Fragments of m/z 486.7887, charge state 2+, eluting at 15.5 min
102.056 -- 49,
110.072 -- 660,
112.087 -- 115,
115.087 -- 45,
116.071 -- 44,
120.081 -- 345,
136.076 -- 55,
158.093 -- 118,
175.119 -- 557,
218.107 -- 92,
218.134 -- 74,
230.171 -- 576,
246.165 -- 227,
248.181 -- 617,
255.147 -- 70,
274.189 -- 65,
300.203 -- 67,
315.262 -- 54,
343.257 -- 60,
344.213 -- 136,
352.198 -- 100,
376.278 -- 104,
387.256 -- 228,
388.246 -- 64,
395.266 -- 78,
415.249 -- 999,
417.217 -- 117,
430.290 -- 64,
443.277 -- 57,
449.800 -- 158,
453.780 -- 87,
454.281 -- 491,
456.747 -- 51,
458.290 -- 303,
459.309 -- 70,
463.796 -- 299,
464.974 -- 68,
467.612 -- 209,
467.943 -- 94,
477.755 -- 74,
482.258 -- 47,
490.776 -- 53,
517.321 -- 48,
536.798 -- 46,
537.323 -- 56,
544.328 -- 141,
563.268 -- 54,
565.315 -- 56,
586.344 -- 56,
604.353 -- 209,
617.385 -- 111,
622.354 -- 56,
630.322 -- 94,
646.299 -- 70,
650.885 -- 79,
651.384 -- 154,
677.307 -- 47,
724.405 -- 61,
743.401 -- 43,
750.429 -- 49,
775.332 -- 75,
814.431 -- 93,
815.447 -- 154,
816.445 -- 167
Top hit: [TMT6plex]-LSSSPPR - high
Modified residues: a TMT 6/10/11-plex tag on the N-terminus; Calculated mass: 971.5603 Da; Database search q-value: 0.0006; Measured neutral mass: 971.563 Da
Labelled peaks:
ion	m/z
immonium R-17	112.09
y1-17	158.09
y1	175.12
whole tag	230.17
y2-17	255.15
a1	315.26
b1	343.26
y3-17	352.20
b2	430.29
b3	517.32
b4-18	586.34
b4	604.35
y6	630.32

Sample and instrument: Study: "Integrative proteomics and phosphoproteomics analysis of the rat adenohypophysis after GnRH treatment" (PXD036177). The origin of the sample is Rattus norvegicus. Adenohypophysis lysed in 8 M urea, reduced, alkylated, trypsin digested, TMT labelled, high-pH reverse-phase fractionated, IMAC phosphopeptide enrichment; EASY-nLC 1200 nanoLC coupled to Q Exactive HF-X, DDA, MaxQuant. Conditions of this sample: material: adenohypophysis; multiplexed conditions: negative control and GnRH (gonadorelin) treated. Digestion of the proteins employed trypsin. MS2 fragmentation method: HCD.